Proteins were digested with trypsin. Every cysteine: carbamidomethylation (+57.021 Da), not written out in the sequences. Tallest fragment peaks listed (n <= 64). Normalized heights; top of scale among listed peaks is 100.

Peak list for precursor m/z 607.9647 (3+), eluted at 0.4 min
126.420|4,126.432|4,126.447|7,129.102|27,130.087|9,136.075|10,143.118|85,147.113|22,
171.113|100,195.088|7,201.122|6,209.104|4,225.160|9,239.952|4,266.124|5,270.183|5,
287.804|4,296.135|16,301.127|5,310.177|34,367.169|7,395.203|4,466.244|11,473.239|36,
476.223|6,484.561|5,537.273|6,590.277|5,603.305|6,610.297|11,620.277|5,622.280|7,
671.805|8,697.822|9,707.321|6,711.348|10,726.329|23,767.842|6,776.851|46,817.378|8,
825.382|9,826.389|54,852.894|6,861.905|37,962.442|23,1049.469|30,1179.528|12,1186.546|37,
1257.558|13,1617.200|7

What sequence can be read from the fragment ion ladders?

The precursor, m/z 607.9647 with charge state 3+, has neutral mass 1820.872 Da.

y ladder (C-terminus first), start = water + proton (19.018):
y1 147.113: +128.095 = K
y2 310.177: +163.064 = Y
y3 473.239: +163.062 = Y
y4 610.297: +137.058 = H
y5 711.348: +101.051 = T
y6 825.382: +114.034 = N
y7 962.442: +137.060 = H
y8 1049.469: +87.027 = S
y9 1186.546: +137.077 = H
Delta mass, final y ion to intact peptide (MH+): 635.33 = a stretch that the mass alone does not identify

b series from the N-terminal end, starting value H+ (1.007):
b2 171.113: +170.106 = a gap (could be A + V, or G + L/I, in either order)
b3 270.183: +99.070 = V

From b 270.183, y 1186.546 and the neutral mass: 366.16 = a stretch that the mass alone does not identify

Putting the steps together: (170.106 Da)V(366.16 Da)HSHNTHYYK. This is not a full sequence.

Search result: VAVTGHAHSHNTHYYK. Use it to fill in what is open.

VA weighs 170.106, for the gap of 170.106.
TGHA weighs 366.165, for the gap of 366.16.
The whole peptide comes to 1820.871 Da, against 1820.872 measured.

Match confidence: 0.99
Assigned peaks:
129.102	y1-H2O
130.087	y1-NH3
136.075	imm Y
143.118	a2
147.113	y1
171.113	b2
195.088	int(GH)
201.122	int(VT)
209.104	int(HA)
266.124	int(GHA)
270.183	b3
296.135	int(TGH)
301.127	int(HY)
310.177	y2
395.203	int(VTGH)
473.239	y3
610.297	y4
620.277	y10-H2O^2
697.822	y11^2
711.348	y5
726.329	y12^2
767.842	y13-H2O^2
776.851	y13^2
817.378	y14-H2O^2
825.382	y6
826.389	y14^2
852.894	y15-H2O^2
861.905	y15^2
962.442	y7
1049.469	y8
1186.546	y9
1257.558	y10